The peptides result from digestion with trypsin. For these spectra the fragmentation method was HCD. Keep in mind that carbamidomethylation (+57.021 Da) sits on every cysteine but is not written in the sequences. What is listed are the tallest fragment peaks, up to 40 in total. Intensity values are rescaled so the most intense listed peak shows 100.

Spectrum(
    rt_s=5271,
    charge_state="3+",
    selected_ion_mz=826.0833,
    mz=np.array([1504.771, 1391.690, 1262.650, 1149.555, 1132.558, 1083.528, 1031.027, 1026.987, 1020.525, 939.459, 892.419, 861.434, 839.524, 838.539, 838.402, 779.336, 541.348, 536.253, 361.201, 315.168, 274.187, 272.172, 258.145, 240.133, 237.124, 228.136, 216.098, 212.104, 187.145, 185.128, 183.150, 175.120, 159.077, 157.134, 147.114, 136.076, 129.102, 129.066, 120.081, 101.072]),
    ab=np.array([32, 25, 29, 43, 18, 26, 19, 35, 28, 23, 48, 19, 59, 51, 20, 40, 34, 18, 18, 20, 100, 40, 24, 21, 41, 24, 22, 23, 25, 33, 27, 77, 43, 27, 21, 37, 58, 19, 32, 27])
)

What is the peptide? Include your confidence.
TGVGTGANSQVLEIEKLNETMER
Assignment confidence: 0.99

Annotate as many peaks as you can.
175.12	y1
892.42	y7
1149.56	y9
159.08	b2
779.34	y6
1504.77	y12
1262.65	y10
1020.53	y8
101.07	imm. Q
1391.69	y11
258.15	b3
216.10	internal GTG
240.13	b3-H2O
315.17	b4
1031.03	y18^2
536.25	y4